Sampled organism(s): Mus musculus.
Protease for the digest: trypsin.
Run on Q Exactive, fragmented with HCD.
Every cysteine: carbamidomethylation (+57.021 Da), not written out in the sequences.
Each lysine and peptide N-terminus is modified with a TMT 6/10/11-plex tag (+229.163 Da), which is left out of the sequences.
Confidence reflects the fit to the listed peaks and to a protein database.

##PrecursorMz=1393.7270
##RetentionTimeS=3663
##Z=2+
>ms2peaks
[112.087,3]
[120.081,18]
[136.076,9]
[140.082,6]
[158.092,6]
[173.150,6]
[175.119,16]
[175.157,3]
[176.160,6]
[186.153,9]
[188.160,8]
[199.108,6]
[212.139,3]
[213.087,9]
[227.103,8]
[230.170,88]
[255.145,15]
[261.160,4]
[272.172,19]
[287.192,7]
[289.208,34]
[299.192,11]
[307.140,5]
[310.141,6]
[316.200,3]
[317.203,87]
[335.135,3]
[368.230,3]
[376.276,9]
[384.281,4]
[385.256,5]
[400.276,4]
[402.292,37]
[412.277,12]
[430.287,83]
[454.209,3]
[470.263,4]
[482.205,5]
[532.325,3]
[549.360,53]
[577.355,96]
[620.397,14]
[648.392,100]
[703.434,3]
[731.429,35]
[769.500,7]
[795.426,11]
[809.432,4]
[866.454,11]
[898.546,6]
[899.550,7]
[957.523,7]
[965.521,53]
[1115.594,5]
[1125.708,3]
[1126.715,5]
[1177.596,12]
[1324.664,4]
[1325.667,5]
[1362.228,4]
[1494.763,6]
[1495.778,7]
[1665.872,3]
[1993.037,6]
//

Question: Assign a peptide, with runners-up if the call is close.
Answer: SLFAM(+15.99)PETGIGLFPDVGGGYFLPR
Confidence: very strong

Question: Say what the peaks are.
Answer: {"Imm-R-NH3": 112.087, "Imm-F": 120.081, "Imm-Y": 136.076, "y1-NH3": 158.092, "y1": 175.119, "internal PE-CO": 199.108, "internal PD": 213.087, "internal PE": 227.103, "whole tag": 230.170, "y2-NH3": 255.145, "internal LF": 261.160, "y2": 272.172, "a1": 289.208, "b1": 317.203, "internal GGGY": 335.135, "y3-NH3": 368.230, "y3": 385.256, "a2": 402.292, "b2-H2O": 412.277, "b2": 430.287, "y4": 532.325, "a3": 549.360, "b3": 577.355, "a4": 620.397, "b4": 648.392, "b5-CH4SO": 731.429, "b5": 795.426, "y7": 809.432, "y8": 866.454, "b7-CH4SO": 957.523, "y9": 965.521, "b9-CH4SO": 1115.594, "y11": 1177.596, "y12": 1324.664, "y12 iso1": 1325.667, "y14": 1494.763, "y14 iso1": 1495.778}

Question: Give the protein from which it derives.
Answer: 3-hydroxyisobutyryl-CoA hydrolase, mitochondrial (Hibch, Q8QZS1), residues 162 to 185.

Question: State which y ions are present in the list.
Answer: y1, y2, y3, y4, y7, y8, y9, y11, y12 and y14.

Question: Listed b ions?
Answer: b1, b2, b3, b4 and b5.